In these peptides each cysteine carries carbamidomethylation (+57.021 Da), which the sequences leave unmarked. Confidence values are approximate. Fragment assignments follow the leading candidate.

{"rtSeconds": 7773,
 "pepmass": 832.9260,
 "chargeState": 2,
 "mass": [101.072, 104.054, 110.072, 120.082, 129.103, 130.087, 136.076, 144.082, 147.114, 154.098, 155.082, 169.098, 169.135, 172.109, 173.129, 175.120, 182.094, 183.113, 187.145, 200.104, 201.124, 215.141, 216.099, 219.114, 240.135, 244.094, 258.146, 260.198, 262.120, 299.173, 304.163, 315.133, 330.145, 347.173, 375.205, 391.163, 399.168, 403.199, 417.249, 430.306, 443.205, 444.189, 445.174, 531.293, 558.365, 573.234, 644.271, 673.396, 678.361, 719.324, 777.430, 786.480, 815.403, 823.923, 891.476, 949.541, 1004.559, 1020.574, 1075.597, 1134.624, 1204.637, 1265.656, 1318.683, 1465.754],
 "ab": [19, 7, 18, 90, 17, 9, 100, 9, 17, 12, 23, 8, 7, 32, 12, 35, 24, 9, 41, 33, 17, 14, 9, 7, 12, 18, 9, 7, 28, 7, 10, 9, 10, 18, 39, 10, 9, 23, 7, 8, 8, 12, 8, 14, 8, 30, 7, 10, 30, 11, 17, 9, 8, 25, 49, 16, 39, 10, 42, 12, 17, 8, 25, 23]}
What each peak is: 101.072 a1, 120.082 imm F, 172.109 a2, 175.120 y1, 182.094 b2-H2O, 200.104 b2, 216.099 internal-NE-CO, 219.114 internal-AF, 244.094 internal-NE, 262.120 internal-FN, 299.173 internal-ALN, 304.163 y2, 315.133 internal-NEA, 330.145 b3-NH3, 347.173 b3, 375.205 internal-FNL, 391.163 internal-FNE, 417.249 y3, 443.205 b4-H2O, 444.189 b4-NH3, 531.293 y4, 573.234 b5-NH3, 644.271 b6-NH3, 678.361 y5, 777.430 y6, 823.923 parent-H2O²⁺, 891.476 y7, 1004.559 y8, 1075.597 y9, 1204.637 y10, 1318.683 y11, 1465.754 y12
Peptide call: QAFNEALNVFNLER (near certain)
Chemical formula: C74H113N21O23
Share of listed intensity explained: 60%
Bond coverage: 12 of 13
Observed mass: 1663.837 Da
Order taken from the database: Q1-A2

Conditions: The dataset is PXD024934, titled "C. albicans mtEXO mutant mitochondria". The sample under study is from Candida albicans. The sample: material: isolated mitochondria; extract: FASP trypsin digest. Digestion: trypsin. Run on LTQ Orbitrap Elite, fragmented with HCD.